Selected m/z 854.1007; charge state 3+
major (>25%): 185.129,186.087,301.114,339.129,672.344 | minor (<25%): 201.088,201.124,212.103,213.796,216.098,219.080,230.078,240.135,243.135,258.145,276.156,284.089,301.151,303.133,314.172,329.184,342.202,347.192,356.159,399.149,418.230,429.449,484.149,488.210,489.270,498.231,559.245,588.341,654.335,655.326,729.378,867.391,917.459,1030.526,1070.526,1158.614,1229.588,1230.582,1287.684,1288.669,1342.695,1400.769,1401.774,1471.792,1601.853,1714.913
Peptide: ANDMSSQLLEAIEKLEAEVAAAEK
How sure: very high, 99%
Chemical formula: C108H182N28O41S
Matched intensity: 60%
Bonds covered: 13 of 23
Marked peaks: 185.129 int AI, 186.087 b2, 201.088 int EA, 216.098 int SQ, 219.080 int MS, 230.078 int ND, 243.135 int LE, 258.145 y2-H2O, 276.156 y2, 284.089 b3-NH3, 301.114 b3, 303.133 int SSQ, 314.172 int LEA, 329.184 y3-H2O, 347.192 y3, 418.230 y4, 489.270 y5, 588.341 y6, 917.459 y9, 1030.526 y10, 1158.614 y11, 1287.684 y12, 1400.769 y13, 1401.774 y13 13C, 1471.792 y14

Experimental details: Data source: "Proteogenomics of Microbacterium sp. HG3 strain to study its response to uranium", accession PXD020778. Organism of origin: Microbacterium sp. Sample conditions: strain: HG3. Enzymatic digestion was performed using trypsin. Measurements were performed with Q Exactive HF as the instrument.